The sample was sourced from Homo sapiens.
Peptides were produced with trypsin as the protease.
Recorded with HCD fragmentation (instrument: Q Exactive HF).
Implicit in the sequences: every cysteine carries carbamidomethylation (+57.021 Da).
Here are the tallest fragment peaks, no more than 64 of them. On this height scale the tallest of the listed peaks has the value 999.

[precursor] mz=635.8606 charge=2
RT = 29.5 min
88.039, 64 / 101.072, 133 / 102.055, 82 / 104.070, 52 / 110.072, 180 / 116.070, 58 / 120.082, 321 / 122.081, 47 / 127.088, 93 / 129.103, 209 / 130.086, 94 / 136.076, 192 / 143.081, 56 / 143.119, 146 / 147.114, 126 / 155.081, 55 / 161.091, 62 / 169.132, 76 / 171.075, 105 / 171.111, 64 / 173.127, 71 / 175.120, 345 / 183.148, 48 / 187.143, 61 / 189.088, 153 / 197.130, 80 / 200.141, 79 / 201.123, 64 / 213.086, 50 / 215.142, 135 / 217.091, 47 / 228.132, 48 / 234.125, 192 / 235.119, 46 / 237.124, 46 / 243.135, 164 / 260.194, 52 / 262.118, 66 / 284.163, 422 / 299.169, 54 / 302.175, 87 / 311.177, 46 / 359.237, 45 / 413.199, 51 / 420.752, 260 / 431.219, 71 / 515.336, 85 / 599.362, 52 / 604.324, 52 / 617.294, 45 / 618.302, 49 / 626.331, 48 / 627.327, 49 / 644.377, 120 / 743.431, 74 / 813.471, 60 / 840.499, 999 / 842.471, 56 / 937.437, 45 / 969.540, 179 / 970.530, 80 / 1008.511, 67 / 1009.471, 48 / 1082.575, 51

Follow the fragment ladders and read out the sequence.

For the precursor at m/z 635.8606 in charge state 2+, the neutral mass is 1269.707 Da.

The y series goes from the C-terminus, and its starting value is water plus a proton (19.018):
y1 175.120: +156.102 = R
y3 359.237: +184.117 = a gap that may be A + L/I (this step gives no order)
y 515.336: +156.099 = a gap that may be R, or G + V (this step gives no order)
y 644.377: +129.041 = E
y 743.431: +99.054 = V
y 840.499: +97.068 = P
y 969.540: +129.041 = E
Whole peptide (MH+) minus the last y ion: 301.17 = residues not identified by this step

Take a proton (1.007) as the start and read the b series from the N-terminus:
b2 189.088: +188.081 = a gap that may be G + M, or S + T (this step gives no order)
b3 302.175: +113.087 = L/I
b4 431.219: +129.044 = E
b6 627.327: +196.108 = a gap that may be P + V (this step gives no order)

That gives [gap 188.081]LEPVE[gap 156.099][gap 184.117]R; these steps do not settle the rest. L = Leu or Ile.

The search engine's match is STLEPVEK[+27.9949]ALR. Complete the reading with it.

188.081 = ST (calculated 188.080)
156.099 = K[+27.9949] (calculated 156.090)
184.117 = AL (calculated 184.121)
Whole peptide: calculated 1269.693 Da, measured 1269.707.

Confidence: probable
Assigned peaks:
| m/z | ion |
|---|---|
| 102.055 | imm. E |
| 161.091 | a2 |
| 171.075 | b2-H2O |
| 175.120 | y1 |
| 187.143 | internal-TL-CO |
| 189.088 | b2 |
| 197.130 | internal-PV |
| 215.142 | internal-TL |
| 243.135 | internal-LE |
| 284.163 | b3-H2O |
| 302.175 | b3 |
| 359.237 | y3 |
| 413.199 | b4-H2O |
| 420.752 | y7++ |
| 431.219 | b4 |
| 515.336 | y4 |
| 627.327 | b6 |
| 644.377 | y5 |
| 743.431 | y6 |
| 840.499 | y7 |
| 969.540 | y8 |